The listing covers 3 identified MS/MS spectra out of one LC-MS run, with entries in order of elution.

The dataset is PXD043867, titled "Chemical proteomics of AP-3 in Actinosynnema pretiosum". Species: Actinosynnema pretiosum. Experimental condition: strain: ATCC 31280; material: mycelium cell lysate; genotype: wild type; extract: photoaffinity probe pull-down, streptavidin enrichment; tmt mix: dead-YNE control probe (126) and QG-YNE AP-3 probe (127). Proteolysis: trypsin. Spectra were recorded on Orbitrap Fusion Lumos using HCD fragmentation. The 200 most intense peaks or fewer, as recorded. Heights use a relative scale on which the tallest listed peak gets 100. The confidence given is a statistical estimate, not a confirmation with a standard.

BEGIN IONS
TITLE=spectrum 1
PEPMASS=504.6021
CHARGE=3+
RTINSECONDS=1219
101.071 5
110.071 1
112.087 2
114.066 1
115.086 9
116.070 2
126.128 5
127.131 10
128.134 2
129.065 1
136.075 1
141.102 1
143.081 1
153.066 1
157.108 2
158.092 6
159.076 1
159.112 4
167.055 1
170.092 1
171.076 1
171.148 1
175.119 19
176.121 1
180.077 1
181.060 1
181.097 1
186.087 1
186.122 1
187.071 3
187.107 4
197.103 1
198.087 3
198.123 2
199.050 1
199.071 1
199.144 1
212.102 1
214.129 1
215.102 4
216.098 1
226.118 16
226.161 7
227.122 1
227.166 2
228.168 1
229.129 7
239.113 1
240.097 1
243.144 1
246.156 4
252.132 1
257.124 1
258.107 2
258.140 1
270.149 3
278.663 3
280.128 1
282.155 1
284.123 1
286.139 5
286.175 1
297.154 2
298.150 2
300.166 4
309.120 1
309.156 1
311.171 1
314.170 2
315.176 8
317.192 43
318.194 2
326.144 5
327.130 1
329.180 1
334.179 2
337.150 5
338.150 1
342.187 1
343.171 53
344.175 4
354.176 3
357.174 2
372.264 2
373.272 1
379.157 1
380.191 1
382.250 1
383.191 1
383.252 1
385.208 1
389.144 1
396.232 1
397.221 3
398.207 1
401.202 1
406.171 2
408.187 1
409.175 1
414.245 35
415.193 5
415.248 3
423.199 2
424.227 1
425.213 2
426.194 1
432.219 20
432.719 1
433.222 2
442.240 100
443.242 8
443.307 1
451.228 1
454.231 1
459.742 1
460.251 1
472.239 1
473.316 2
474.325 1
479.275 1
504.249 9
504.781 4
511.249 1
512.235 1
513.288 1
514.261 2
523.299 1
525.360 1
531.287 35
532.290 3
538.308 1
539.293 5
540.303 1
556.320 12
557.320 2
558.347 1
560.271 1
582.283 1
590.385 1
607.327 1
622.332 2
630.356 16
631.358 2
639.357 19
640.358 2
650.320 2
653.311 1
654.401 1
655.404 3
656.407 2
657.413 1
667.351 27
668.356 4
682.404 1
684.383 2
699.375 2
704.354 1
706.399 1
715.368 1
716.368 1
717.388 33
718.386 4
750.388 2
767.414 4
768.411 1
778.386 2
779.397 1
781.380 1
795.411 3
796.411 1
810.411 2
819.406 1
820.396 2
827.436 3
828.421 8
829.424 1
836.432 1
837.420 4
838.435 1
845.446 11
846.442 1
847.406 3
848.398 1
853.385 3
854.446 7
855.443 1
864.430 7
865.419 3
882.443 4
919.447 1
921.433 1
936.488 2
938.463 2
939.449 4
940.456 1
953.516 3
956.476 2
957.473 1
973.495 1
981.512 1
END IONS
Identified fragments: 175.12 is y1 +R, 246.16 is y2 +A, 317.19 is y3 +A, 432.22 is y4 +D, 531.29 is y5 +V, 630.36 is y6 +V, 717.39 is y7 +S, 845.45 is y8 +Q, 973.50 is y9 +Q, 214.13 is b2 +RG, 343.17 is b3 +E, 442.24 is b4 +V, 539.29 is b5 +P, 270.15 is b5++, 667.35 is b6 +Q, 334.18 is b6++, 795.41 is b7 +Q, 398.21 is b7++, 882.44 is b8 +S, 981.51 is b9 +V, 157.11 is y1-H2O, 158.09 is y1-NH3, 229.13 is y2-NH3, 300.17 is y3-NH3, 415.19 is y4-NH3, 514.26 is y5-NH3, 699.38 is y7-H2O, 827.44 is y8-H2O, 828.42 is y8-NH3, 956.48 is y9-NH3, 197.10 is b2-NH3, 326.14 is b3-NH3, 424.23 is b4-H2O, 425.21 is b4-NH3, 650.32 is b6-NH3, 778.39 is b7-NH3, 864.43 is b8-H2O, 865.42 is b8-NH3, 315.18 is a3, 414.25 is a4, 639.36 is a6, 767.41 is a7, 854.45 is a8, 953.52 is a9, 115.09 is AA-CO internal, 143.08 is AA internal, 159.08 is GE-CO internal, 159.11 is SV-CO internal, 171.15 is VV-CO internal, 187.07 is GE internal, 187.11 is SV internal, 198.09 is QS-H2O internal, 198.12 is PQ-CO internal, 199.14 is VV internal, 215.10 is VD internal, 216.10 is QS internal, 226.12 is PQ internal, 257.12 is QQ internal, 258.11 is DAA internal, 286.14 is GEV internal, 286.18 is SVV internal, 314.17 is VVD internal, 354.18 is PQQ internal, 357.17 is VDAA internal, 383.19 is GEVP internal, 385.21 is VVDA internal, 401.20 is SVVD internal, 454.23 is EVPQ internal, 101.07 is imm(Q), 112.09 is imm(R-NH3), 176.12 is y1 M+1, 227.12 is PQ internal M+1, 318.19 is y3 M+1, 344.18 is b3 M+1, 415.25 is a4 M+1, 433.22 is y4 M+1, 443.24 is b4 M+1, 532.29 is y5 M+1, 631.36 is y6 M+1, 640.36 is a6 M+1, 668.36 is b6 M+1, 718.39 is y7 M+1, 768.41 is a7 M+1, 796.41 is b7 M+1, 829.42 is y8-NH3 M+1, 846.44 is y8 M+1, 855.44 is a8 M+1, 957.47 is y9-NH3 M+1
Sequence: RGEVPQQSVVDAAR (99%)
Cleavages seen: 12 of 13
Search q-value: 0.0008
Species: Actinosynnema pretiosum

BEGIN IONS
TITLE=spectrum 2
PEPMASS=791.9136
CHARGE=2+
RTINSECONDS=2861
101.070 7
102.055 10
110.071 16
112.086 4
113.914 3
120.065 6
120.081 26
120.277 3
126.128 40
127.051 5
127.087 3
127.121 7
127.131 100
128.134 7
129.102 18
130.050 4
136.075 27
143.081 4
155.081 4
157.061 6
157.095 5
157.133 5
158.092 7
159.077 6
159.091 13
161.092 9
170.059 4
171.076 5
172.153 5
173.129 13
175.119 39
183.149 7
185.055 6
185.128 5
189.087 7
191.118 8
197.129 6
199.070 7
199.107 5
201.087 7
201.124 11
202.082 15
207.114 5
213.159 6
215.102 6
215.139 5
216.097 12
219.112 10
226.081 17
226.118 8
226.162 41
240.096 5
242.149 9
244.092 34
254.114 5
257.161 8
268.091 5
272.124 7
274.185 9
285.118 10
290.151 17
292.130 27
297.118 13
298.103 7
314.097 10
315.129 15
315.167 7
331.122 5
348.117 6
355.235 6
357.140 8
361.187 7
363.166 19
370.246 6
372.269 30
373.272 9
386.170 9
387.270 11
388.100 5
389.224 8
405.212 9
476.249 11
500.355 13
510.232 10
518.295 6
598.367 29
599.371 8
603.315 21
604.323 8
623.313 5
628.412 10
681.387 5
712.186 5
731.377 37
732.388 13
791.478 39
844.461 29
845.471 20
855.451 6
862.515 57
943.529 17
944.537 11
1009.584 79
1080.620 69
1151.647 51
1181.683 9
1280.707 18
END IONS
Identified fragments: 175.12 is y1 +R, 274.19 is y2 +V, 387.27 is y3 +L, 500.36 is y4 +L, 628.41 is y5 +Q, 862.52 is y7 +AY, 1009.58 is y8 +F, 1080.62 is y9 +A, 1151.65 is y10 +A, 1280.71 is y11 +E, 189.09 is b2 +TS, 158.09 is y1-NH3, 257.16 is y2-NH3, 370.25 is y3-NH3, 171.08 is b2-H2O, 285.12 is b3-H2O, 161.09 is a2, 254.11 is EAA-H2O internal, 272.12 is EAA internal, 290.15 is AAF internal, 297.12 is NEA-H2O internal, 315.13 is NEA internal, 331.12 is SNE internal, 355.24 is QLL internal, 361.19 is AAFA internal, 363.17 is AYQ internal, 386.17 is NEAA internal, 405.21 is YQL internal, 476.25 is AYQL internal, 510.23 is FAYQ internal, 518.30 is YQLL internal, 101.07 is imm(Q), 102.06 is imm(E), 112.09 is imm(R-NH3), 120.08 is imm(F), 136.08 is imm(Y)
Sequence: TSNEAAFAYQLLVR (99%)
Cleavages seen: 11 of 13
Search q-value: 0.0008
Species: Actinosynnema pretiosum

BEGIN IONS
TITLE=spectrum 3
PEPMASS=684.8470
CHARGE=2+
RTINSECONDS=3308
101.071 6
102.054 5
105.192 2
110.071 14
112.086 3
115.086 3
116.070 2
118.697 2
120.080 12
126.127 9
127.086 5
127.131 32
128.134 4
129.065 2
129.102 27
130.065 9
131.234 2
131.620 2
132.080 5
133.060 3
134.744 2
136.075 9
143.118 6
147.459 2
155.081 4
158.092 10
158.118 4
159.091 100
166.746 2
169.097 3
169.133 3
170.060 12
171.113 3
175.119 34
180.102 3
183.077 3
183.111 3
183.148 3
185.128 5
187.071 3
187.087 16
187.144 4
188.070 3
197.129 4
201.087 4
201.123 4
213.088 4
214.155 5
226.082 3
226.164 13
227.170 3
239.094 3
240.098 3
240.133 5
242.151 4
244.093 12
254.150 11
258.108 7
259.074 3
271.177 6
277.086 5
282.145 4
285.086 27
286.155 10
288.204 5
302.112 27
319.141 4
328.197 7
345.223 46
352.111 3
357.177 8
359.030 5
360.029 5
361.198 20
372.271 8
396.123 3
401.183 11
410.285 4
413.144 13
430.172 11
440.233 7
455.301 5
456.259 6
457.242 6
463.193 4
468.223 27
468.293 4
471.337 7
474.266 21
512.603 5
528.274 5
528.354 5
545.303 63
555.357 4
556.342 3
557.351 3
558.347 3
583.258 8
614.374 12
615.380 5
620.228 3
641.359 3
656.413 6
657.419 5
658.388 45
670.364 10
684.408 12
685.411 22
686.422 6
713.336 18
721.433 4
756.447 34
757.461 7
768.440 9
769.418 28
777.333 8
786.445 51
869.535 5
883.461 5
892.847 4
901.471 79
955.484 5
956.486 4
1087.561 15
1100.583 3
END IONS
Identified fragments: 175.12 is y1 +R, 288.20 is y2 +I, 345.22 is y3 +G, 474.27 is y4 +E, 545.30 is y5 +A, 658.39 is y6 +L, 786.45 is y7 +Q, 901.47 is y8 +D, 1087.56 is y9 +W, 183.08 is b2 +(-17.03)-QA, 282.15 is b3 +V, 468.22 is b4 +W, 158.09 is y1-NH3, 271.18 is y2-NH3, 328.20 is y3-NH3, 456.26 is y4-H2O, 457.24 is y4-NH3, 528.27 is y5-NH3, 641.36 is y6-NH3, 768.44 is y7-H2O, 769.42 is y7-NH3, 883.46 is y8-H2O, 155.08 is a2, 254.15 is a3, 143.12 is AV-CO internal, 171.11 is AV internal, 185.13 is LA internal, 187.07 is EG internal, 201.09 is AE internal, 214.16 is QL-CO internal, 240.10 is AEG-H2O internal, 242.15 is QL internal, 244.09 is DQ internal, 258.11 is AEG internal, 286.16 is VW internal, 302.11 is WD internal, 357.18 is DQL internal, 401.18 is VWD internal, 430.17 is WDQ internal, 101.07 is imm(Q), 102.05 is imm(E), 112.09 is imm(R-NH3), 159.09 is imm(W)
Sequence: (-17.03)-QAVWDQLAEGIR (99%)
Cleavages seen: 10 of 11
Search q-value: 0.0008
Species: Actinosynnema pretiosum